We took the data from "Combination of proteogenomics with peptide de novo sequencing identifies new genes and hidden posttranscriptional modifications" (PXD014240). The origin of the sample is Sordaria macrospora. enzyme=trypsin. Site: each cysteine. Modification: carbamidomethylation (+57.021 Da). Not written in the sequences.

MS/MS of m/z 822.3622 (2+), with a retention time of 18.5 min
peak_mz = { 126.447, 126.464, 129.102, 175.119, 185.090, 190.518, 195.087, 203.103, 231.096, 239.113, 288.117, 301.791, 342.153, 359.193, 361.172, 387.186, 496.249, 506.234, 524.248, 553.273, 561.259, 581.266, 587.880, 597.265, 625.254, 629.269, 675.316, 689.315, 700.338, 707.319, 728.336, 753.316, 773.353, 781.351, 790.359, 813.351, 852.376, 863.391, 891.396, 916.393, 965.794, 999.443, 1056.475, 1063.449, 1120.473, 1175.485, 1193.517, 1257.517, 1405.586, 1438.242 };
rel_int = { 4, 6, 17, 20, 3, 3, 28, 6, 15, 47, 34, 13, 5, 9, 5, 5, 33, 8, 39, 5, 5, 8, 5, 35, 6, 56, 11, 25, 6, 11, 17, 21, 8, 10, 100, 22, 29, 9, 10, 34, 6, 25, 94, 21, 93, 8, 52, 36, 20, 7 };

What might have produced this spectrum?
TEGVHGFYGASSM(+15.99)ER, probability 0.99

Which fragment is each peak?
precursor-CH4SO 2+: 790.359
y10-CH4SO: 1056.475
y10: 1120.473
y11 2+: 629.269
b12: 1193.517
b5: 524.248
y11: 1257.517
b12 2+: 597.265
b3: 288.117
y8: 916.393
a5: 496.249
y8-CH4SO: 852.376
internal HG: 195.087
y7-CH4SO: 689.315
precursor-H2O 2+: 813.351
y9: 1063.449
y7: 753.316
y1: 175.119
b7: 728.336
b2: 231.096
y13 2+: 707.319
y13-CH4SO 2+: 675.316
b8: 891.396
a4: 359.193
b5-H2O: 506.234
b6: 581.266
y5: 625.254
a7: 700.338
a2: 203.103
b4: 387.186
a6: 553.273
internal HGF: 342.153
y5-CH4SO: 561.259

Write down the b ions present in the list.
b2, b3, b4, b5, b6, b7, b8 and b12.